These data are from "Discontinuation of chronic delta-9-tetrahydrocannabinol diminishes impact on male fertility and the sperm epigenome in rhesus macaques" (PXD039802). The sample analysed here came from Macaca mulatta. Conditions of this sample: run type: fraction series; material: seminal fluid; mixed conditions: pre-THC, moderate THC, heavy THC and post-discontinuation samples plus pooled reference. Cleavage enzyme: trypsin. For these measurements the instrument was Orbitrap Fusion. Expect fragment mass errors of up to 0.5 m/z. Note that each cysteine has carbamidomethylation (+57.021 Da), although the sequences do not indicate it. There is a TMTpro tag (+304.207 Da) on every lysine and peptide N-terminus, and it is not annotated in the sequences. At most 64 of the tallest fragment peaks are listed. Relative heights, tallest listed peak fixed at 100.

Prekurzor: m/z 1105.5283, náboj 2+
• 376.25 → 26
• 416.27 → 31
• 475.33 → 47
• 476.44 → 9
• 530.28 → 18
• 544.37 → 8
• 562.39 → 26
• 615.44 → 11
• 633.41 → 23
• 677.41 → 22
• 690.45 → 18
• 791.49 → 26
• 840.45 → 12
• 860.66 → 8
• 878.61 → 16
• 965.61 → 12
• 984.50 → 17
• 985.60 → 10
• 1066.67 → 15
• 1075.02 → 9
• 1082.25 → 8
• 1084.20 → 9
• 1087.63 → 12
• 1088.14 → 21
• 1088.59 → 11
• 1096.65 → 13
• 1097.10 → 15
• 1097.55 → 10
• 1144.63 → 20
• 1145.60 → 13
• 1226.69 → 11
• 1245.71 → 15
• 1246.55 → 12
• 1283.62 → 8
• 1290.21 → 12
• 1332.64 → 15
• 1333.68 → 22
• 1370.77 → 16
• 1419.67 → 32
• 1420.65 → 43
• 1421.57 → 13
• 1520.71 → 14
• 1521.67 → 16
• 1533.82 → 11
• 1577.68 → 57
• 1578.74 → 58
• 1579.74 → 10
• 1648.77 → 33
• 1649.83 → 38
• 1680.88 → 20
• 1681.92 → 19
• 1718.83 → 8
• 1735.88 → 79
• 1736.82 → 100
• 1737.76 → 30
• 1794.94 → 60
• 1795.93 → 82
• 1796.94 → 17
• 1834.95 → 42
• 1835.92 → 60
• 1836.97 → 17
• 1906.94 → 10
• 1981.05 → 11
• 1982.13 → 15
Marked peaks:
y17 M+1	1736.82
b15 M+1	1795.93
y17	1735.88
b15	1794.94
y15 M+1	1578.74
y15	1577.68
b2	475.33
y18	1834.95
y16 M+1	1649.83
y16	1648.77
y13	1419.67
y4	416.27
b3	562.39
b1	376.25
b6	791.49
b4	633.41
y6	677.41
b14	1680.88
y10	1144.63
b14 M+1	1681.92
y5	530.28
b5	690.45
y9	984.50
y14 M+1	1521.67
b12	1370.77
b7	878.61
y11	1245.71
y12	1332.64
b9	1066.67
y14	1520.71
precursor-H2O^2	1096.65
y10 M+1	1145.60
b8	965.61
y11 M+1	1246.55
y7	840.45
b13	1533.82
b4-H2O	615.44
b10	1226.69
y9 M+1	985.60
b2 M+1	476.44
b7-H2O	860.66
y17-NH3	1718.83
b11	1283.62
b3-H2O	544.37
Potential peptides:
* AVSAGTSSTCGSYFNPGSR [firm, 99%]
Calculated mass: 2209.0394 Da; Cleavages seen: 15 of 18; Measured neutral mass: 2209.042 Da; Peptide ends: one end was not made by the enzyme; Residues whose order the peaks leave open: P16-R19